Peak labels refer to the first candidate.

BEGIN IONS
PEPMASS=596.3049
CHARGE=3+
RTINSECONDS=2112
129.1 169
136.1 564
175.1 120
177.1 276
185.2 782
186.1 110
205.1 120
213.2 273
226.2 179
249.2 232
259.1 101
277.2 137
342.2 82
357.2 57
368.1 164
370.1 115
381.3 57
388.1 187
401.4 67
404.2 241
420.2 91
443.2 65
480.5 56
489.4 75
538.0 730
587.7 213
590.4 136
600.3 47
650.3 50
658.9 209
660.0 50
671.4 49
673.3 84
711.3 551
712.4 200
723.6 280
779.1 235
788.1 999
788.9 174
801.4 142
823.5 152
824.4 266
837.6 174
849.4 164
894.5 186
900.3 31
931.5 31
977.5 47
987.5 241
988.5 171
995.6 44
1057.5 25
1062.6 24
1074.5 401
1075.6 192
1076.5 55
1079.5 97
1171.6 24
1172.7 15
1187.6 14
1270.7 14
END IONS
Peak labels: 175.1: y1 | 185.2: a2 | 213.2: b2 | 259.1: y2-NH3 | 342.2: b3 | 357.2: b6(2+) | 404.2: y4 | 443.2: a4 | 480.5: y9-H2O(2+) | 489.4: y9(2+) | 538.0: y10(2+) | 600.3: b5 | 658.9: y12(2+) | 723.6: y13(2+) | 779.1: y14-H2O(2+) | 788.1: y14(2+) | 837.6: y15(2+) | 849.4: y8 | 977.5: y9 | 1057.5: y10-NH3 | 1074.5: y10 | 1075.6: y10 13C | 1187.6: y11
Call: LVEEELPKMQADAGTR [near certain, 99%]
Chemical formula: C75H127N21O27S
Calculated mass: 1785.8931 Da
Error: -0.1 ppm
Intensity explained: 50%
Bonds covered: 10 of 15
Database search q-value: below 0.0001
From protein: HIRA-interacting protein 3 (Hirip3, Q8BLH7)
Neutral mass: 1785.893 Da
Stretches of unproven order: M9-D12, A13-T15

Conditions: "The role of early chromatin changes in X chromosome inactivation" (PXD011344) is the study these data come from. The sample derives from Mus musculus. Digestion: trypsin. The instrument in this experiment was Orbitrap Fusion; ions were fragmented by HCD. Fragments were measured at unit resolution, so match them within 0.5 m/z.